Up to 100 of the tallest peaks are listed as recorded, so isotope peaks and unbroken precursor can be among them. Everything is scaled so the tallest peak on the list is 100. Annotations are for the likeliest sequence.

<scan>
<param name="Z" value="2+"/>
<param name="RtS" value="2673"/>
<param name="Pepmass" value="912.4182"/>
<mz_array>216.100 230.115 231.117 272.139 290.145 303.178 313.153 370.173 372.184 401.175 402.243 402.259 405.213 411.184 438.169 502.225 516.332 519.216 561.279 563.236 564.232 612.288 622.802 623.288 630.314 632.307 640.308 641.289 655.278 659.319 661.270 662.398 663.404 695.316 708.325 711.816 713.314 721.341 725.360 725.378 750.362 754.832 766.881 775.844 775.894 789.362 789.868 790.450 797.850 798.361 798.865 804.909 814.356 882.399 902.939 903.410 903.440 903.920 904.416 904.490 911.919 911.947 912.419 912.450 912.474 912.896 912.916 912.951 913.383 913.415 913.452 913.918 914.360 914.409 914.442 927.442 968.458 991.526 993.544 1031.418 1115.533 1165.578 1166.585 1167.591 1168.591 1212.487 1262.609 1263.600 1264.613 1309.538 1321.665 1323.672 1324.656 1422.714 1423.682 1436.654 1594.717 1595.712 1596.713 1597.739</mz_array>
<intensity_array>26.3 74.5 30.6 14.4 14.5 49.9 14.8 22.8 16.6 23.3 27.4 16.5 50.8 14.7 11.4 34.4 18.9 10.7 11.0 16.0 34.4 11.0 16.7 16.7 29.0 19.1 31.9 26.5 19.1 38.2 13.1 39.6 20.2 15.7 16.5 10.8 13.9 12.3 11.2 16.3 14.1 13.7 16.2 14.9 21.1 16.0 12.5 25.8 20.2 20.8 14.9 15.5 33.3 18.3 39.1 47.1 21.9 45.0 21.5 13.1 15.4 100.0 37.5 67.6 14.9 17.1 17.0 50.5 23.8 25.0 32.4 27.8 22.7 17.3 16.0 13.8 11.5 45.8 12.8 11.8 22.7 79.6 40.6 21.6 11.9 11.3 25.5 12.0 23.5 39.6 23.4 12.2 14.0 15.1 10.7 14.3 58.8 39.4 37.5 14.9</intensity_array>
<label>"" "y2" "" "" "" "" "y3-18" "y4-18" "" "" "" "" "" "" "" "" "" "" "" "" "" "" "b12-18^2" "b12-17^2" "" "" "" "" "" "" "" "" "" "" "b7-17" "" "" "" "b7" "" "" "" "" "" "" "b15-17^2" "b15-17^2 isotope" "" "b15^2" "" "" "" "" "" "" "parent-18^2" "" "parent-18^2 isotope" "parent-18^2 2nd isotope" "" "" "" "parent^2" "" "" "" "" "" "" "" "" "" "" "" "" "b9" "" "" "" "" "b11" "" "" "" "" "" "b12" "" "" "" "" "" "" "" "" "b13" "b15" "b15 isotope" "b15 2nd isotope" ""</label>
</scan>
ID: EGLRPGDTTSTFC(pam)GTPN, moderate
Precursor neutral mass: 1822.822 Da

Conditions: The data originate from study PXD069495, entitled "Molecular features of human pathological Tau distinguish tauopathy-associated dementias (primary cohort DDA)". The biological material was derived from Homo sapiens. Sample details: material: cerebral cortex; clinical group: Alzheimer disease; extract: sarkosyl-insoluble fraction. Protease: trypsin. The data come from timsTOF Pro.